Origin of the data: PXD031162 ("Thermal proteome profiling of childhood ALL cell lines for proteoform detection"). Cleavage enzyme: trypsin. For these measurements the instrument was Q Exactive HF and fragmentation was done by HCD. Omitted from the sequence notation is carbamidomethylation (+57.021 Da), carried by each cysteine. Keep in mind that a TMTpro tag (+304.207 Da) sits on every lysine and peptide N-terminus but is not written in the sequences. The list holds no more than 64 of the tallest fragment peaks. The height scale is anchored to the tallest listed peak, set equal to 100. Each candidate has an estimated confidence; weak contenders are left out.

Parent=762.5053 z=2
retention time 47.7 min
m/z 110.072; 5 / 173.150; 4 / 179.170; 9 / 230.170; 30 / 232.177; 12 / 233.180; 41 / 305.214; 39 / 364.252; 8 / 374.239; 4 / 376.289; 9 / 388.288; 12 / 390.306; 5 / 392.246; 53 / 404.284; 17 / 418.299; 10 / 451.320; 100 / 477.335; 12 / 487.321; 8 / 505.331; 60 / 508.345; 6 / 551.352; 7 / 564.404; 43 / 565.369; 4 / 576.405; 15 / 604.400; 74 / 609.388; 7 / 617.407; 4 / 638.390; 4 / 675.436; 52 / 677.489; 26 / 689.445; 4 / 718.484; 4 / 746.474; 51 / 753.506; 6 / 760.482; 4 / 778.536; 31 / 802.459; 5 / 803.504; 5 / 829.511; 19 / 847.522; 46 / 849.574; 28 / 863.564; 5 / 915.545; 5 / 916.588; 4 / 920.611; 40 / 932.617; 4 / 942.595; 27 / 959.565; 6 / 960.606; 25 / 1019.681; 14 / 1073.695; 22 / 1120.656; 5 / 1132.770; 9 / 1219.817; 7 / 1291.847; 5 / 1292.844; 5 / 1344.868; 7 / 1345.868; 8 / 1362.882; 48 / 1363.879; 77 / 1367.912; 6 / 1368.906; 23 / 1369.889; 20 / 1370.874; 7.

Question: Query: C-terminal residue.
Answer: Residue: lysine (K).

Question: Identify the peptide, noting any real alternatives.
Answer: SLVAATLLK - 0.99

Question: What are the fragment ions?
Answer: 451.320 is y1; 564.404 is y2; 677.489 is y3; 778.536 is y4; 849.574 is y5; 920.611 is y6; 1019.681 is y7; 1132.770 is y8; 392.246 is b1; 505.331 is b2; 604.400 is b3; 675.436 is b4; 746.474 is b5; 847.522 is b6; 960.606 is b7; 1073.695 is b8; 487.321 is b2-H2O; 829.511 is b6-H2O; 942.595 is b7-H2O; 364.252 is a1; 477.335 is a2; 576.405 is a3; 718.484 is a5; 932.617 is a7; 753.506 is p-H2O++; 305.214 is whole tag

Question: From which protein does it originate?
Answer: Asparagine synthetase [glutamine-hydrolyzing] (ASNS, P08243), residues 264 to 272.

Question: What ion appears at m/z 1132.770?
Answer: The signal at m/z 1132.770 is annotated y8: the last 8 residues (LVAATLLK), charge 1+.